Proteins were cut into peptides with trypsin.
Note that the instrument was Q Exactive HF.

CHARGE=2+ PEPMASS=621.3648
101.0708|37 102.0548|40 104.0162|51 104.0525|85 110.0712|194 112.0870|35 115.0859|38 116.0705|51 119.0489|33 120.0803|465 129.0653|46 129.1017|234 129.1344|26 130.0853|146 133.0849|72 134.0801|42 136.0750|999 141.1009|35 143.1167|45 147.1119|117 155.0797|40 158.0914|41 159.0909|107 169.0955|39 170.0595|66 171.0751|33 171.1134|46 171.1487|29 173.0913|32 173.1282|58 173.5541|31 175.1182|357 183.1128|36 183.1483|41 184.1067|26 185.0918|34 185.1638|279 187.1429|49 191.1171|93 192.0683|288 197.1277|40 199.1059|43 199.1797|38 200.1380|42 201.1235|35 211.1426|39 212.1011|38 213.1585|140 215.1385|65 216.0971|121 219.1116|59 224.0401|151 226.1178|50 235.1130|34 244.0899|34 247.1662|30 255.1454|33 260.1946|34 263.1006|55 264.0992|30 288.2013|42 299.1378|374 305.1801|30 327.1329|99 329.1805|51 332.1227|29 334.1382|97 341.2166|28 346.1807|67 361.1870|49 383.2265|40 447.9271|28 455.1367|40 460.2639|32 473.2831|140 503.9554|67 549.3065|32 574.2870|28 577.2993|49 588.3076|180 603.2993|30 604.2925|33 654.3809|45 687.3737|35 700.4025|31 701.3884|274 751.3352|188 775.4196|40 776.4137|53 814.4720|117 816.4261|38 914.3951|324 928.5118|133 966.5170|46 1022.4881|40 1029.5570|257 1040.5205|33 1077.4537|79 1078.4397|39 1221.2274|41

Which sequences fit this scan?
- VLTNLLDNAIR (prob. 99%)

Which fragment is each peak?
Imm-R-NH3 at 112.0870, y_1-NH3 at 158.0914, y_1 at 175.1182, a_2 at 185.1638, b_2 at 213.1585, y_2 at 288.2013, internal-LTN at 329.1805, internal-NLL at 341.2166, y_4 at 473.2831, y_5 at 588.3076, y_6 at 701.3884, y_7 at 814.4720, y_8 at 928.5118, y_9 at 1029.5570

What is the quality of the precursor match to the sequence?
Compared with the calculated m/z (621.3642), the error amounts to +0.9 ppm.

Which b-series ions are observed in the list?
b2.

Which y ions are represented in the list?
y1, y2, y4, y5, y6, y7, y8 and y9.

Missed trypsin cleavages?
No.